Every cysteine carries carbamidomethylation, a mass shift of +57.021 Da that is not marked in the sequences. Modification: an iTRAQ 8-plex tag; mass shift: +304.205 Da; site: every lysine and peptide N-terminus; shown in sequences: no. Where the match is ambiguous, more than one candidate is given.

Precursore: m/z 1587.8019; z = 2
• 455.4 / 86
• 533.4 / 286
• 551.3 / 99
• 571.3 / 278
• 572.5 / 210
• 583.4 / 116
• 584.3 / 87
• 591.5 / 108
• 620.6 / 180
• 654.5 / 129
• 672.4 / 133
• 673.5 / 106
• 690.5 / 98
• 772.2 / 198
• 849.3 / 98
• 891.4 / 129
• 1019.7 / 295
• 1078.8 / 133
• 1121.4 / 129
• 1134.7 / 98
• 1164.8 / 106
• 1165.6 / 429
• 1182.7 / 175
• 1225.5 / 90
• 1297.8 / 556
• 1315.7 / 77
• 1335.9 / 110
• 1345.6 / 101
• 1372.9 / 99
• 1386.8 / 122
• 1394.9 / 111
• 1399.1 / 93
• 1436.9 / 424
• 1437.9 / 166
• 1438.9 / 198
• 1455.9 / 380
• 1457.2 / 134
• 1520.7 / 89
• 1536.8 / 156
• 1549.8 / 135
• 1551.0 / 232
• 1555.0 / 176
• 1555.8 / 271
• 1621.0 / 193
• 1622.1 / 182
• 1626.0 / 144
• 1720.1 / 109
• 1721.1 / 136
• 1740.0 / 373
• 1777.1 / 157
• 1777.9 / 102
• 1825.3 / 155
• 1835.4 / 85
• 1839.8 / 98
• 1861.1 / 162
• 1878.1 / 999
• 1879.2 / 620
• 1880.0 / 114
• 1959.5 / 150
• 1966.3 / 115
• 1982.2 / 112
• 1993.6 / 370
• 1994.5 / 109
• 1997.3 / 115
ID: DLSSPSQYDTGVALTGLSCFVTPDLAR
How sure: near certain, 99%
Error: +1.1 ppm | Bonds covered: 14 of 26 | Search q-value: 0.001 | Protein match: AP-3 complex subunit delta-1 (Ap3d1, F7F0K5) | Neutral mass: 3173.589 Da
Fragment assignments:
| m/z | ion |
|---|---|
| 1878.1 | y18 |
| 1879.2 | y18 13C |
| 1297.8 | b9 |
| 1165.6 | y10 |
| 1436.9 | y13 |
| 1455.9 | b11 |
| 1019.7 | b7 |
| 533.4 | b2 |
| 1438.9 | b11-17 |
| 1621.0 | y15 |
| 1622.1 | y15 13C |
| 620.6 | b3 |
| 1555.0 | b12 |
| 1182.7 | b8 |
| 1437.9 | y13 13C |
| 1861.1 | y18-17 |
| 1777.1 | y17 |
| 1536.8 | b12-18 |
| 1626.0 | b13 |
| 1549.8 | y14 |
| 1078.8 | y9 |
| 672.4 | y6 |
| 654.5 | y6-18 |
| 1335.9 | y12 |
| 1720.1 | y16 |
| 1164.8 | b8-18 |
| 690.5 | b4-17 |

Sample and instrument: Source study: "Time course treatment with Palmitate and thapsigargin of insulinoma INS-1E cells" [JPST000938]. The sample was prepared from Rattus rattus. The sample: material: INS-1E insulinoma cells; strain: INS-1E. The digest was prepared with trypsin. Data were collected with CID fragmentation on LTQ Orbitrap Velos. Low-resolution MS/MS; allow 0.5 m/z on fragment masses.